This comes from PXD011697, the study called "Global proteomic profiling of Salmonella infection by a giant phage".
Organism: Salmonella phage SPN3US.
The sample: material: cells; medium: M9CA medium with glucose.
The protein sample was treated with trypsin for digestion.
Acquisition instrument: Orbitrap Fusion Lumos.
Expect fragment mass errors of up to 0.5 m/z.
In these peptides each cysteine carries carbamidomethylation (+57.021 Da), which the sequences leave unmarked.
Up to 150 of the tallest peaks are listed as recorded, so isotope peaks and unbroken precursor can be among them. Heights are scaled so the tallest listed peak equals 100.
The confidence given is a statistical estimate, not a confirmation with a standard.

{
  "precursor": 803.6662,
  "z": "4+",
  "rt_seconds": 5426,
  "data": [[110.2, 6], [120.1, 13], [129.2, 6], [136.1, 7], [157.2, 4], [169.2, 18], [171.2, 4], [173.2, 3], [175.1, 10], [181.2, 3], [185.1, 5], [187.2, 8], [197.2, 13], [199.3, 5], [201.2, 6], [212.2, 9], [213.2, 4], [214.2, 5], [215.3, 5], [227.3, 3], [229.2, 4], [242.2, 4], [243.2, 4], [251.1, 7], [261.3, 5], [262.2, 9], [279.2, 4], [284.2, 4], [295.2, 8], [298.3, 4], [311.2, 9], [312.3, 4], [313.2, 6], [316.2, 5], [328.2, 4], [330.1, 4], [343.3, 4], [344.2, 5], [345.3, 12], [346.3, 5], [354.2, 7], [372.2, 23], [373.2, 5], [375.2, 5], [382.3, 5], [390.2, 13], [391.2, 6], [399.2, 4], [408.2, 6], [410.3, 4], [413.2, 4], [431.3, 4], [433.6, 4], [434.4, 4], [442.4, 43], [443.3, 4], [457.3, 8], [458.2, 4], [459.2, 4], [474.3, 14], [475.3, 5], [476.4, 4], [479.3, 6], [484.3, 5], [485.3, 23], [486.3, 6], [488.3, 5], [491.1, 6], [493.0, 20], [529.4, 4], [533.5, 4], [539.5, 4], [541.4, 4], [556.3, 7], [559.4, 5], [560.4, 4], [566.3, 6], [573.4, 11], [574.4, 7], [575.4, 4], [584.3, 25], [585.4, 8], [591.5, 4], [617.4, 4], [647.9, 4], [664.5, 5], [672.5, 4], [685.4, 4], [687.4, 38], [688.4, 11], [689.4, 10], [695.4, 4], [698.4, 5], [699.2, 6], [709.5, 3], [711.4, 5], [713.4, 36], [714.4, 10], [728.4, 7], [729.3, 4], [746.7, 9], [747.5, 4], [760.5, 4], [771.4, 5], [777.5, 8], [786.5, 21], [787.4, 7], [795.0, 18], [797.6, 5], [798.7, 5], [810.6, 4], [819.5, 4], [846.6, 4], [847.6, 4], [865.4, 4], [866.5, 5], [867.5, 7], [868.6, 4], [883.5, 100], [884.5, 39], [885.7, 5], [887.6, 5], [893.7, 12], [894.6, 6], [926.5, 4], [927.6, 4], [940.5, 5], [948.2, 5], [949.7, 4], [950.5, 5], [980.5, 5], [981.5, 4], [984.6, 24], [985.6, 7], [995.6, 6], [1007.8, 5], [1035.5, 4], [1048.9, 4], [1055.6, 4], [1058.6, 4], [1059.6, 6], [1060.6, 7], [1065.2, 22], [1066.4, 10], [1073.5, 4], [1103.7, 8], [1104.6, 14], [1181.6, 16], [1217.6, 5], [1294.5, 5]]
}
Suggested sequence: FSHLVEPGLNW[Dioxidation]KPTFIDDVTPVNVEAVR (confidence 0.85)
Mods: dioxidation on W11
Molecular formula: C147H223N37O44
Calculated monoisotopic mass: 3210.6350 Da
Precursor mass error: +0.2 ppm
Share of listed intensity explained: 48%
Backbone bonds with an ion: 15 of 27
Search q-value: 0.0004
Observed mass: 3210.636 Da
Order not fixed by the main ion series: F1-H3, P7-G8, L9-F15, I16-D18, A26-V27
Peaks accounted for: 110.2 imm. H, 120.1 imm. F, 175.1 y1, 345.3 y3, 354.2 b3-H2O, 372.2 b3, 373.2 b3 isotope, 442.4 y8^2+, 457.3 y4-NH3 or a4, 474.3 y4, 475.3 y4 isotope, 485.3 b4, 486.3 b4 isotope, 493.0 y9^2+, 573.4 y5, 584.3 b5, 585.4 b5 isotope, 687.4 y6, 688.4 y6 isotope, 695.4 b6-H2O, 713.4 b6, 714.4 b6 isotope, 786.5 y7, 867.5 b8, 868.6 b8 isotope, 883.5 y8, 884.5 y8 isotope, 893.7 b15^2+, 984.6 y9, 985.6 y9 isotope, 1065.2 b18^2+, 1181.6 y11-NH3